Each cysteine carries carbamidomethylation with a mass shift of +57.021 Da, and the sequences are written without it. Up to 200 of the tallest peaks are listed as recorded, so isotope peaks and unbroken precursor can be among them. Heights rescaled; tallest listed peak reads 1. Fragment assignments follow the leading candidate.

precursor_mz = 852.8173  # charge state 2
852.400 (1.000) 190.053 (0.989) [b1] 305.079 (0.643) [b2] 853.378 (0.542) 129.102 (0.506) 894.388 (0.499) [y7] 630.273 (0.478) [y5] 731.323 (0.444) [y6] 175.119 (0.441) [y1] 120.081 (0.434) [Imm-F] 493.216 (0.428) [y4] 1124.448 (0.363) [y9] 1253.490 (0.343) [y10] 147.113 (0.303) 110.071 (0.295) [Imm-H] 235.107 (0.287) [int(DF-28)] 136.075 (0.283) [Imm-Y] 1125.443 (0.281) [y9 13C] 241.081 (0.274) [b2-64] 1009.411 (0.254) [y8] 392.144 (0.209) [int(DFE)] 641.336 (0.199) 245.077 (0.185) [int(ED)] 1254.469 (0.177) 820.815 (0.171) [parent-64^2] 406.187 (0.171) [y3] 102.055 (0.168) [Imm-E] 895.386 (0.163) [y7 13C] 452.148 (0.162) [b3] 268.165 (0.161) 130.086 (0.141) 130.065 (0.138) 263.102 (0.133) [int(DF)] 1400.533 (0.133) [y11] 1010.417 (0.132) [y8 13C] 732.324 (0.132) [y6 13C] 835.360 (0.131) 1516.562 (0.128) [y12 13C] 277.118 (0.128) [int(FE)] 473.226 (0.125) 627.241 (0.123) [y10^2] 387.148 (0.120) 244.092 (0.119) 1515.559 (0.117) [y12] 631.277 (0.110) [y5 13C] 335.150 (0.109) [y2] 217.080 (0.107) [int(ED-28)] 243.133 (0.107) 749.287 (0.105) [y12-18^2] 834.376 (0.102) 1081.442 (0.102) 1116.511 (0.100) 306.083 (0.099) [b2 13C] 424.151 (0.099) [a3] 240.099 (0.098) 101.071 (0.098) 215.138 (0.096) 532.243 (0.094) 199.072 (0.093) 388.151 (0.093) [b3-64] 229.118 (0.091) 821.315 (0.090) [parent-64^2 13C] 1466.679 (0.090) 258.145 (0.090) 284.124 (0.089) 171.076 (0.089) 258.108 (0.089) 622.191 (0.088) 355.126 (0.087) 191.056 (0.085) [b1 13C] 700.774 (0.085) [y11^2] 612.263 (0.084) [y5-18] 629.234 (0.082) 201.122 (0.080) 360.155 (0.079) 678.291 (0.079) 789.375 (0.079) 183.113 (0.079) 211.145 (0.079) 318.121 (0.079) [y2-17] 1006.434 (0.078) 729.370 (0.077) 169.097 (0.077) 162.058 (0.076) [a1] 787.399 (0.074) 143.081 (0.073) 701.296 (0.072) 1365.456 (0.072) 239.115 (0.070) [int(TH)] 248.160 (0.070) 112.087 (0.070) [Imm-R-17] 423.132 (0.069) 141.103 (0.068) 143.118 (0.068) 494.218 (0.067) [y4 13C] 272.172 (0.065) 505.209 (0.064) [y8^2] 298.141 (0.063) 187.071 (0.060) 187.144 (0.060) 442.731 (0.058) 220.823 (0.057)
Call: (ac)-M(ox)DFEDDYTHSACR (firm)
Molecular formula: C69H97N19O28S2
Calculated mass: 1703.6192 Da
Mass error: +0.5 ppm
Intensity explained: 60%
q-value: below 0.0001
Source protein: DBIRD complex subunit ZNF326 (ZNF326, Q5BKZ1)
Organism: Homo sapiens
Order taken from the database: none

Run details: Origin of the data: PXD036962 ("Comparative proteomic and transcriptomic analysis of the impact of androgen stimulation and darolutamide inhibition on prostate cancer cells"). The sample analysed here came from Homo sapiens. Sample details: strain: VCaP; material: prostate cancer cell line. enzyme=trypsin. The spectra come from Q Exactive Plus, and fragmentation was by HCD.